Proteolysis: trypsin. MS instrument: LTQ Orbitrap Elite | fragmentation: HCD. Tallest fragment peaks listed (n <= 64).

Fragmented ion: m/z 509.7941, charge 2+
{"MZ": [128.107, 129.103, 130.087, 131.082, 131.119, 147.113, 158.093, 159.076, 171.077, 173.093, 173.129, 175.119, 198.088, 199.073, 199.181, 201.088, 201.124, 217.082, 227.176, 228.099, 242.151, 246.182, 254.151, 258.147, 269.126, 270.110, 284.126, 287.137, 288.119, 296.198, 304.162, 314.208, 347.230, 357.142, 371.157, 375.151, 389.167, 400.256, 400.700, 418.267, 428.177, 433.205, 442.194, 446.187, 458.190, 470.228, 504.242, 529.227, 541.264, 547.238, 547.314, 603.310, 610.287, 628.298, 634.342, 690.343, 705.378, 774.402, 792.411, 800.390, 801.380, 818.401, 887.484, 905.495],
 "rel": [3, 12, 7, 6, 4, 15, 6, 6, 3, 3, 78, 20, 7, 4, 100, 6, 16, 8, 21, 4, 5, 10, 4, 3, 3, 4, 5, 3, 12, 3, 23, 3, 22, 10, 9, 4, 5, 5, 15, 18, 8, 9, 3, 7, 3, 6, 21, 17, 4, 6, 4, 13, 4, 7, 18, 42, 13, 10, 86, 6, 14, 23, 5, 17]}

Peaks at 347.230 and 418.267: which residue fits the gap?
The observed gap, 71.037, agrees with the residue mass of alanine (A), 71.037.

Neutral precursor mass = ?
1017.574 Da, where the mass equals 2 times (m/z − 1.00728).

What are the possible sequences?
ILSASEATVK 0.99

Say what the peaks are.
147.113,y1
246.182,y2
347.230,y3
418.267,y4
547.314,y5
634.342,y6
705.378,y7
792.411,y8
905.495,y9
227.176,b2
314.208,b3
129.103,y1-H2O
130.087,y1-NH3
400.256,y4-H2O
774.402,y8-H2O
887.484,y9-H2O
296.198,b3-H2O
199.181,a2
131.082,internal SA-CO
159.076,internal SA
173.093,internal AT
173.129,internal LS-CO
199.073,internal SE-H2O
201.088,internal EA
201.124,internal LS
217.082,internal SE
270.110,internal ASE-H2O
288.119,internal ASE
375.151,internal SASE
389.167,internal SEAT